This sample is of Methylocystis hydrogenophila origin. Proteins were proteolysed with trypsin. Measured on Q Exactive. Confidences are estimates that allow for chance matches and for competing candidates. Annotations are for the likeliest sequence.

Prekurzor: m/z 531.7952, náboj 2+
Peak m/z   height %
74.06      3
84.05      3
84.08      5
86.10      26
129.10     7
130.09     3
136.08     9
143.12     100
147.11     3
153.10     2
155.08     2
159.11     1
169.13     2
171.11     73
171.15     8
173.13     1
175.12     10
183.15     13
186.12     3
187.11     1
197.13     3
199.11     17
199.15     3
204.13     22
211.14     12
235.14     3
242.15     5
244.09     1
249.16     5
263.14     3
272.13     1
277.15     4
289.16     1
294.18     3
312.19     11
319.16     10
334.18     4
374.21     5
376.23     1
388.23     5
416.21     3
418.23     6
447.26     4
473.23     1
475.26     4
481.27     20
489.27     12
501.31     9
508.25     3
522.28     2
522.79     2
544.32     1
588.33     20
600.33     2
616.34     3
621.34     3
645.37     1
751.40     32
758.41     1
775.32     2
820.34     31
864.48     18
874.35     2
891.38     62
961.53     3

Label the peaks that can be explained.
74.06 a1+ | 84.08 immonium K-NH3 | 86.10 immonium L/I | 129.10 y1-H2O+ | 130.09 y1-NH3+ | 136.08 immonium Y | 147.11 y1+ | 171.11 a2+ | 183.15 int(PL-CO) | 186.12 y2-H2O+ | 187.11 y2-NH3+ | 199.11 b2+ | 204.13 y2+ | 211.14 int(PL) | 235.14 int(YV-CO) | 249.16 int(LY-CO) | 263.14 int(YV) | 277.15 int(LY) | 294.18 b3-H2O+ | 312.19 b3+ | 319.16 y3+ | 334.18 int(YVA) | 374.21 int(PLY) | 418.23 y4+ | 447.26 a4+ | 475.26 b4+ | 481.27 y9++ | 489.27 y5+ | 522.79 p-H2O++ | 544.32 int(PLYVA) | 588.33 y6+ | 645.37 b6+ | 751.40 y7+ | 864.48 y8+ | 961.53 y9+

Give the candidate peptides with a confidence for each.
TPLYVAVDGK, 0.99

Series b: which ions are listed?
b2, b3, b4 and b6.

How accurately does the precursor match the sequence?
The calculated m/z comes out at 531.7951, for an error of +0.1 ppm.